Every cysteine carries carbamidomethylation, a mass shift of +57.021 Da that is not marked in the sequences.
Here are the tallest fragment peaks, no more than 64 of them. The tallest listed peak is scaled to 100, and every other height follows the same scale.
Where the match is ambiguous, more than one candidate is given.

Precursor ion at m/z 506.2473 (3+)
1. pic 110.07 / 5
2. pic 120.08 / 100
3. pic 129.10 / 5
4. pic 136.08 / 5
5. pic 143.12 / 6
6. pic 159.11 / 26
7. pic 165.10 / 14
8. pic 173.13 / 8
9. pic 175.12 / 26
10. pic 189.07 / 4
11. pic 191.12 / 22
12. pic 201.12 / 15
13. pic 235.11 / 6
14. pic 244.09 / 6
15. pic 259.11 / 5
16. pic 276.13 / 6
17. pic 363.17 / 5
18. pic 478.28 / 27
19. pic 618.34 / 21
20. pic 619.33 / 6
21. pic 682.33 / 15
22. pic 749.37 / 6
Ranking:
1) FQSLVEMGM[+15.9949]GFVR: 0.90
Mods: oxidation on M9; Chemical formula: C67H105N17O19S2; Calculated mass: 1515.7214 Da; Precursor error: -0.9 ppm; Matched intensity: 69%
Ion assignments: 175.12 y1; 478.28 y4; 682.33 y6; 276.13 b2; 363.17 b3; 618.34 y6-CH4SO; 259.11 b2-NH3; 173.13 internal SL-CO; 189.07 internal MG; 201.12 internal SL; 120.08 imm F

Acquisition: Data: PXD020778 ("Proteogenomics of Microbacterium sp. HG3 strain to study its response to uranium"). Sample: Microbacterium sp. Sample details: strain: HG3. The digest was prepared with trypsin. Measured on Q Exactive HF.